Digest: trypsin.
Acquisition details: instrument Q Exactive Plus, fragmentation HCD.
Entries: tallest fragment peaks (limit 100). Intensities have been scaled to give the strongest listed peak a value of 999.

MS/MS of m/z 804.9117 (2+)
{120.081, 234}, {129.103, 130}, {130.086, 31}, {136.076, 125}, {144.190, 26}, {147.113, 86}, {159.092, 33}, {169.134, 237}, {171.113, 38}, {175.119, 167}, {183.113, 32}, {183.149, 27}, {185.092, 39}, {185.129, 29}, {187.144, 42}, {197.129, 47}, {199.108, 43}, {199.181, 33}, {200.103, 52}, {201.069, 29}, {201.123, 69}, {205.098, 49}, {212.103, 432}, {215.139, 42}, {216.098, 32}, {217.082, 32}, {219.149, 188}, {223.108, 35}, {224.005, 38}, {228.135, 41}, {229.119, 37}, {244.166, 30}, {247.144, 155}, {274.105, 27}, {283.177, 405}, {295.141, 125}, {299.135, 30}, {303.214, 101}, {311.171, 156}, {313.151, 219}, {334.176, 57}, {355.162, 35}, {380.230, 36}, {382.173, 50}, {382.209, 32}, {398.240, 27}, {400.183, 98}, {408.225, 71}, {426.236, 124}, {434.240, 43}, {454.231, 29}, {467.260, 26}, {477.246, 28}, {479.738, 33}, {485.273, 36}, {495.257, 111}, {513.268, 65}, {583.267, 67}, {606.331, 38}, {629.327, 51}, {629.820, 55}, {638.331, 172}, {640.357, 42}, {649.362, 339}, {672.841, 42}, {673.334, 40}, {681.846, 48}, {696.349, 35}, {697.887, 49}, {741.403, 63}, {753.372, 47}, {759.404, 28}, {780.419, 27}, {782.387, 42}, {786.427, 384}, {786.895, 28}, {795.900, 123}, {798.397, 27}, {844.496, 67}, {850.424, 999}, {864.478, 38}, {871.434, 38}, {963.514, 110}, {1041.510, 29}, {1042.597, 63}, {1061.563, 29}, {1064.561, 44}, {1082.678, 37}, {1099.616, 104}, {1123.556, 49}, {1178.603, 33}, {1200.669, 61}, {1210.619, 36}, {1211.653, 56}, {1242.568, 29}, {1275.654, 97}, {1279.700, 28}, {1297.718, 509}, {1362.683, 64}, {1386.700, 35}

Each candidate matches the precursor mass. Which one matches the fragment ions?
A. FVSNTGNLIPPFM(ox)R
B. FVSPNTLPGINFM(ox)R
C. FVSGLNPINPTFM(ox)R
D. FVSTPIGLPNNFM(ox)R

Option B.

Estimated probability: 99%
Identified fragments:
imm(F) 120.081
y1 175.119
a2 219.149
b2 247.144
int PNT-H2O 295.141
int SPN 299.135
int PNT 313.151
b3 334.176
int PGIN 382.209
int SPNT 400.183
int PNTL 426.236
y4 583.267
y11-CH4SO(2+) 606.331
y11-H2O(2+) 629.327
y11-NH3(2+) 629.820
y11(2+) 638.331
y12-H2O(2+) 672.841
y12-NH3(2+) 673.334
y12(2+) 681.846
y5 696.349
y6 753.372
b7 759.404
y7-CH4SO 786.427
y7 850.424
y8 963.514
y9 1064.561
y10 1178.603
y11-CH4SO 1211.653
y11 1275.654
y12 1362.683
Probably co-isolated: GGPVPTGPTPSLITWK/2 at m/z 804.44, with y1 147.113, b3 212.103, b4 311.171, b5 408.225, y3 434.240, y7 844.496, y9 1042.597, b12 1061.563, y10 1099.616, y11 1200.669, y12 1297.718